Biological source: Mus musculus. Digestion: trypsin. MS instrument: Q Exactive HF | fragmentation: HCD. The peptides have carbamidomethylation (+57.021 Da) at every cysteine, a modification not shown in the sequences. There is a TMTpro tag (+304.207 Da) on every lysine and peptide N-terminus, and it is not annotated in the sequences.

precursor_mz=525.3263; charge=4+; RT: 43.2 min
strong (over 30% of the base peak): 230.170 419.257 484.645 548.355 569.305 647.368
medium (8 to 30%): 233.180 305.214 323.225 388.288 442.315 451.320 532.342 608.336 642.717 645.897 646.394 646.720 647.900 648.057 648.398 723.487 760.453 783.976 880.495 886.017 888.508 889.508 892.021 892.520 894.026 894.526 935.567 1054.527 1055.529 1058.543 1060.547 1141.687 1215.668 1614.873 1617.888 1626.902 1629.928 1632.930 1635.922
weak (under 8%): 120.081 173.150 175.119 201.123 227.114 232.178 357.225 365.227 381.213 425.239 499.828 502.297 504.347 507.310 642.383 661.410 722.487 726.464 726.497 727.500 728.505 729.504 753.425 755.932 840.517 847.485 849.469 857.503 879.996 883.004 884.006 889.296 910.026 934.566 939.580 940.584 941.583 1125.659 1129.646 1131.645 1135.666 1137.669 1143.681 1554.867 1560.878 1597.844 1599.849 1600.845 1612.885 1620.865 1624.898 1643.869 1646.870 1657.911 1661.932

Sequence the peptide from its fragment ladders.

The precursor has m/z 525.3263 and charge 4+, which gives a neutral mass of 2097.276 Da.

b ladder from the N-terminus, baseline proton = 1.007:
b1 419.257: +418.250 = N with the terminal +304.21
b2 532.342: +113.085 = L/I
b3 647.368: +115.026 = D
b4 760.453: +113.085 = L/I
b5 847.485: +87.032 = S
b(n) 1215.668: +368.183 = an open gap
From the last b ion to the whole peptide (MH+ - H2O): 864.60 = perhaps K(+304.21) + K(+304.21)

From these steps alone: NLDLS(368.183 Da)(864.60 Da). L = Leu or Ile.

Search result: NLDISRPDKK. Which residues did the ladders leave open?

368.183: RPD, 368.181 by calculation
864.60: K[+304.2071]K[+304.2071], 864.604 by calculation
Whole peptide: calculated 2097.273 Da, measured 2097.276.

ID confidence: 99%
Annotated peaks:
  305.214 intact tag
  357.225 internal-ISR
  419.257 b_1
  442.315 y_2++
  451.320 y_1
  484.645 y_7+++
  499.828 y_3++
  502.297 b_6++
  504.347 a_2
  532.342 b_2
  548.355 y_4++
  608.336 b_8++
  647.368 b_3
  661.410 y_6-NH3++
  726.464 y_7++
  760.453 b_4
  783.976 y_8++
  840.517 y_9++
  847.485 b_5
  1215.668 b_8